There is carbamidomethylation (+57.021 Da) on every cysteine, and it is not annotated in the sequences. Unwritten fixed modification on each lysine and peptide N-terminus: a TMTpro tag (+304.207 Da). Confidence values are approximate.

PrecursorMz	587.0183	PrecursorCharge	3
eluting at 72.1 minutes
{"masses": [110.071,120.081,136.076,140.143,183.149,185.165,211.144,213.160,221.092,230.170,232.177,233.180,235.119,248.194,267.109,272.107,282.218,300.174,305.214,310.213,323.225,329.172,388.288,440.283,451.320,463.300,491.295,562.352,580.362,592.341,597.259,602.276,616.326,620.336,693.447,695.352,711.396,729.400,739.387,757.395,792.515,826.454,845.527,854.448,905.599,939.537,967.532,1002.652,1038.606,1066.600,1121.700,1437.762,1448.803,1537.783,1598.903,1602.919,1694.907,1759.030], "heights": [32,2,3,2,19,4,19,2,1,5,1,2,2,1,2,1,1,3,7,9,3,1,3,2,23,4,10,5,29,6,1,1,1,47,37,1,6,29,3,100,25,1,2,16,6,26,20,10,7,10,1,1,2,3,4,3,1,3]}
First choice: WEHPLVIEK, 0.99
Mods: only the fixed ones | Chemical formula: C71[13C]14H133N15[15N]4O20 | Matched intensity: 90% | Bonds covered: 8 of 8 | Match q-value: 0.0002 | Source protein: Acyl-CoA dehydrogenase family member 11 (Acad11, B3DMA2) | Residues: 414-422 | Precursor neutral mass: 1758.033 Da | Stretches of unproven order: none
Peak annotations:
H immonium: 110.071
internal-PL-CO: 183.149
internal-LV-CO: 185.165
internal-PL: 211.144
internal-LV: 213.160
internal-HP: 235.119
internal-EH: 267.109
cleaved tag: 305.214
internal-PLV: 310.213
y1: 451.320
a1: 463.300
b1: 491.295
y2-H2O: 562.352
y2: 580.362
a2: 592.341
b2: 620.336
y3: 693.447
a3: 729.400
b3-H2O: 739.387
b3: 757.395
y4: 792.515
a4: 826.454
b4: 854.448
y5: 905.599
a5: 939.537
b5: 967.532
y6: 1002.652
a6: 1038.606
b6: 1066.600
y7-H2O: 1121.700
precursor: 1759.030

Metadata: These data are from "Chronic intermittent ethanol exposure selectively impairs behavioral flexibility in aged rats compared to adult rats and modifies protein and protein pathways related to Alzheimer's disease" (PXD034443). The sample was sourced from Rattus norvegicus. The sample: material: hippocampus; time: young adult (8 weeks old at start); tmt mix: ethanol gavage and water gavage rats; fraction: 7. The protease used was trypsin. The instrument was Q Exactive HF.